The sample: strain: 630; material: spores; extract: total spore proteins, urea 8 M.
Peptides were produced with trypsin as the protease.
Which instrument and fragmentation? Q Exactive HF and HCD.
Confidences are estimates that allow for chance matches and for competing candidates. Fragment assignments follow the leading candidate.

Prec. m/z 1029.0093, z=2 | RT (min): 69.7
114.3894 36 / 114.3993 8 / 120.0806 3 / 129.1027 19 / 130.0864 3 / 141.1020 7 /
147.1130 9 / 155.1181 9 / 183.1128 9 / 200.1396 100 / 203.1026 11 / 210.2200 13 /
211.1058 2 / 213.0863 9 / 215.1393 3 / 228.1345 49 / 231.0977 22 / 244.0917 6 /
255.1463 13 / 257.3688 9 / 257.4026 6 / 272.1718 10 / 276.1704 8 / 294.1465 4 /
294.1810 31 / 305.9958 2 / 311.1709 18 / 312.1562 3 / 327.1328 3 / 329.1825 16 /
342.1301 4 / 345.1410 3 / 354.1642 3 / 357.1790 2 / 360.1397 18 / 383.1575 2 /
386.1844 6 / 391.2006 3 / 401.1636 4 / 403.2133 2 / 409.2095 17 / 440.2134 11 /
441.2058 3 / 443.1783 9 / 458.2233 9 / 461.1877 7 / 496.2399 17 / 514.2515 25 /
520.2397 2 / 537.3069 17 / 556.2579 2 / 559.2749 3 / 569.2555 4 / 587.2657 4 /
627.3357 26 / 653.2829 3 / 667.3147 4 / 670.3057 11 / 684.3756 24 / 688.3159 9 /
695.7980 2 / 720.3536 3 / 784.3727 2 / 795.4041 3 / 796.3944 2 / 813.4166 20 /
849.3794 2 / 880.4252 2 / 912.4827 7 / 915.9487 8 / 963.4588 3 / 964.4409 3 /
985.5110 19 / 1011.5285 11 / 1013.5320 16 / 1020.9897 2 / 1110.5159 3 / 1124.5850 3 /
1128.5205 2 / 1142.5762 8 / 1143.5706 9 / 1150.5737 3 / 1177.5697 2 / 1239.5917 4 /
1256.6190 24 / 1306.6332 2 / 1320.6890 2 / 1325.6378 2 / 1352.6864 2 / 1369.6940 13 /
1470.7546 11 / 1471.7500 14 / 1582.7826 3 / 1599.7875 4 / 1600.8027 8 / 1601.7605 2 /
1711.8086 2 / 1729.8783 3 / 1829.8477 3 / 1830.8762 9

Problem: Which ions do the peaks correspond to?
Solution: 147.11 is y(1) | 294.18 is y(2) | 409.21 is y(3) | 537.31 is y(4) | 684.38 is y(5) | 813.42 is y(6) | 912.48 is y(7) | 1013.53 is y(8) | 1142.58 is y(9) | 1256.62 is y(10) | 1369.69 is y(11) | 1470.75 is y(12) | 1599.79 is y(13) | 228.13 is b(2) | 329.18 is b(3) | 458.22 is b(4) | 587.27 is b(5) | 688.32 is b(6) | 129.10 is y(1)-18 | 130.09 is y(1)-17 | 276.17 is y(2)-18 | 391.20 is y(3)-18 | 795.40 is y(6)-18 | 796.39 is y(6)-17 | 1239.59 is y(10)-17 | 1352.69 is y(11)-17 | 1582.78 is y(13)-17 | 1711.81 is y(14)-17 | 211.11 is b(2)-17 | 311.17 is b(3)-18 | 312.16 is b(3)-17 | 440.21 is b(4)-18 | 569.26 is b(5)-18 | 670.31 is b(6)-18 | 784.37 is b(7)-17 | 200.14 is a(2) | 559.27 is a(5) | 203.10 is int(TE-28) | 213.09 is int(TE-18) | 215.14 is int(IT) | 231.10 is int(TE) | 244.09 is int(NE) | 327.13 is int(NET-18) | 342.13 is int(TEE-18) | 345.14 is int(NET) | 357.18 is int(LNE) | 360.14 is int(TEE) | 461.19 is int(TEET) | 520.24 is int(EFKD) | 120.08 is immonium F | 1143.57 is y(9)+i | 1471.75 is y(12)+i

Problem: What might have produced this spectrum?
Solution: NITEETLNETVEFKDFK
Probability correct: 99%